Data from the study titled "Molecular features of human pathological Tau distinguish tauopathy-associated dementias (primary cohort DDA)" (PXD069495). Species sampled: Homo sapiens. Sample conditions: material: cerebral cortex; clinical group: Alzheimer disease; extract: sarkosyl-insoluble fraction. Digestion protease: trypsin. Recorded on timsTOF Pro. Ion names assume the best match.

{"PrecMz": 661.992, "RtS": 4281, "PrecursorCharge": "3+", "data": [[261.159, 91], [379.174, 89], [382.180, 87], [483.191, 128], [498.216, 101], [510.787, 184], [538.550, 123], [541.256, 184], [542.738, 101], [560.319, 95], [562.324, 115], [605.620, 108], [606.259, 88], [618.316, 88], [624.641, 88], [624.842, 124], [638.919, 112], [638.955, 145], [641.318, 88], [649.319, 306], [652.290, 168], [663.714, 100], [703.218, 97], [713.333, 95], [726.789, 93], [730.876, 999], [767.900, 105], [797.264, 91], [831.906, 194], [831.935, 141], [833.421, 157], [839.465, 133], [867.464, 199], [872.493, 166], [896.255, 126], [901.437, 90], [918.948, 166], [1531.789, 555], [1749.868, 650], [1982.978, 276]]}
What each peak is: 510.787 y8^2; 624.842 y10^2 +LD; 730.876 y12^2 +PD; 1531.789 y13 +A; 831.906 y14^2 +M; 1749.868 y15 +S; 918.948 y16^2 +S
Peptide: FSSMAPDLDRLNELGYR [fairly high]
Chemical formula: C86H134N24O28S
Matched intensity: 41%
Bonds covered: 7 of 16
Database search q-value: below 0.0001
Measured neutral mass: 1982.954 Da
Residues the ladder does not order: P6-D7, L8-D9, R10-R17